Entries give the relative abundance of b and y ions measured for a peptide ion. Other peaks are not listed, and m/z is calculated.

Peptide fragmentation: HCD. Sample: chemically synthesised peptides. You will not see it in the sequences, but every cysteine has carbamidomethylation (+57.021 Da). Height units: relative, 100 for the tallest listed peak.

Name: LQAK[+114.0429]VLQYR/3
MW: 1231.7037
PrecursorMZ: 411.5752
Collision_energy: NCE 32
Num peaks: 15
175.119 25 y1
242.150 38 b2
278.166 3 b4++
290.166 1 y4++
313.187 10 b3
338.182 37 y2
460.769 4 y6++
466.241 85 y3
496.288 6 y7++
555.325 5 b4
579.325 100 y4
654.393 5 b5
678.393 73 y5
920.531 4 y6
991.568 1 y7

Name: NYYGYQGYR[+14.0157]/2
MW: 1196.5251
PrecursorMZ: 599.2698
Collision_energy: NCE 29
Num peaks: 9
189.135 9 y1
278.114 23 b2
409.219 13 y3
441.177 19 b3
460.717 5 y7++
537.278 14 y4
700.341 14 y5
757.363 87 y6
920.426 100 y7

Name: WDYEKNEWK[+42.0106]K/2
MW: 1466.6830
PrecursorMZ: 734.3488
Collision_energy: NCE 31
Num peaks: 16
147.113 53 y1
302.114 79 b2
317.218 87 y2
437.743 12 y6++
465.177 16 b3
503.298 46 y3
583.796 100 y8++
632.340 13 y4
641.309 81 y9++
746.383 75 y5
874.478 75 y6
965.400 13 b7
1003.521 46 y7
1151.479 32 b8
1166.584 67 y8
1281.611 49 y9